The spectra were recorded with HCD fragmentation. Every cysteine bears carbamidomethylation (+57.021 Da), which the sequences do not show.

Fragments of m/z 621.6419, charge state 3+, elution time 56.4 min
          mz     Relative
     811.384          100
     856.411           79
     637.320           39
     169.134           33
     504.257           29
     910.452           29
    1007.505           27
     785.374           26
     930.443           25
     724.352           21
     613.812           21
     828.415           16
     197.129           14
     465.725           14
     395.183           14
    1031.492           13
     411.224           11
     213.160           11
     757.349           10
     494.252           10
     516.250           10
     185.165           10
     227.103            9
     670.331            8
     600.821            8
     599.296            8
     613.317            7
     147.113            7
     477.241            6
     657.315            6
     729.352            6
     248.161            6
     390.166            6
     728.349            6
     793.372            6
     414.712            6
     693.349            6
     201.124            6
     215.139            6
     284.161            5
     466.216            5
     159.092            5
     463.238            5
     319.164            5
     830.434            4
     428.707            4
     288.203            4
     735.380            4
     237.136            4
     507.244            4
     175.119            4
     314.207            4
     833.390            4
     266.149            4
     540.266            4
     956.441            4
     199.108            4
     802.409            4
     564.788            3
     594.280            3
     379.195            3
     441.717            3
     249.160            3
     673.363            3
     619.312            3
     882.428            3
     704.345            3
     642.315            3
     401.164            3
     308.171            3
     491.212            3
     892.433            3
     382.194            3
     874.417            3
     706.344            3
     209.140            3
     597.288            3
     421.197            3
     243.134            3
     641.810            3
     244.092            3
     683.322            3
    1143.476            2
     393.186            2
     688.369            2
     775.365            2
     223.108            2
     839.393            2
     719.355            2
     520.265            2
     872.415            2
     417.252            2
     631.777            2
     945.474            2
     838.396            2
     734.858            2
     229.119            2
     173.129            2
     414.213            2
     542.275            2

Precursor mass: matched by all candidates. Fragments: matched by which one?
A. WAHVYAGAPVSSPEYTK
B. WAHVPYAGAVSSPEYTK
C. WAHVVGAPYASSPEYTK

Answer: A
The b and y ion matches total 20 for A, 16 for B and 14 for C.

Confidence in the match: 0.99
Peak identities: 147.11 is y1, 159.09 is imm. W, 169.13 is int. PV-CO, 197.13 is int. PV, 199.11 is int. PE-CO, 209.14 is int. HV-CO, 227.10 is int. PE, 237.14 is int. HV, 248.16 is y2, 266.15 is int. PVS-H2O, 284.16 is int. PVS, 308.17 is int. AHV, 319.16 is y5++, 390.17 is int. PEY, 393.19 is b7++, 395.18 is b3, 401.16 is int. SSPE, 411.22 is y3, 428.71 is b8++, 477.24 is b9++, 491.21 is int. PEYT, 494.25 is b4, 504.26 is y9++, 540.27 is y4, 597.29 is int. PVSSPE, 619.31 is y5-H2O, 637.32 is y5, 657.32 is b5, 706.34 is y6-H2O, 724.35 is y6, 728.35 is b6, 785.37 is b7, 793.37 is y7-H2O, 811.38 is y7, 828.42 is a8, 838.40 is b8-H2O, 839.39 is b8-H2O isotope, 856.41 is b8, 910.45 is y8, 1007.51 is y9